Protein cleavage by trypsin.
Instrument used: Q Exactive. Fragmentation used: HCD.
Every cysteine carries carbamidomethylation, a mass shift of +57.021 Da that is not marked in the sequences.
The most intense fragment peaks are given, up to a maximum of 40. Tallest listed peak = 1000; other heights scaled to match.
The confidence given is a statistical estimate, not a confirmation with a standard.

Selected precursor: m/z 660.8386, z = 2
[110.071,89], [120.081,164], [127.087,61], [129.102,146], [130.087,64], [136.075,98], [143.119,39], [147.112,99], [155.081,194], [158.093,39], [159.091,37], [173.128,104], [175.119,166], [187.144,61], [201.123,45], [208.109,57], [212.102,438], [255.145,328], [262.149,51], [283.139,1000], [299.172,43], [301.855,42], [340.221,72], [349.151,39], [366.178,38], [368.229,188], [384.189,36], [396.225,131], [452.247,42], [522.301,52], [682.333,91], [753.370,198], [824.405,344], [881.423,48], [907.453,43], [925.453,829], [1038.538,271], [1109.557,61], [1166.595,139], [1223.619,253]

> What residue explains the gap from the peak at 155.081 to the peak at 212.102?
With a residue mass of 57.021, glycine (G) matches the gap of 57.021.

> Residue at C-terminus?
Arginine [R].

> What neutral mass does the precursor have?
1319.663 Da, the result of (m/z minus 1.00728) times 2.

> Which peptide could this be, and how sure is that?
PGGAITAACFLSR
Confidence: almost certain

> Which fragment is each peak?
120.08 [immonium F], 127.09 [a2], 155.08 [b2], 158.09 [y1-NH3], 173.13 [internal LS-CO], 175.12 [y1], 201.12 [internal LS], 212.10 [b3], 255.15 [a4], 262.15 [y2], 283.14 [b4], 299.17 [internal GGAI], 368.23 [a5], 396.23 [b5], 522.30 [y4], 682.33 [y5], 753.37 [y6], 824.41 [y7], 925.45 [y8], 1038.54 [y9], 1166.60 [y11], 1223.62 [y12]

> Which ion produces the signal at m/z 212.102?
The signal at m/z 212.102 corresponds to b3, namely the first 3 residues (PGG), charge 1+.

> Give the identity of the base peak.
mz=283.139; ion=b4; description=the first 4 residues (PGGA), charge 1+

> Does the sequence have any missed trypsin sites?
There are none.

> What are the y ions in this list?
y1, y2, y4, y5, y6, y7, y8, y9, y11 and y12.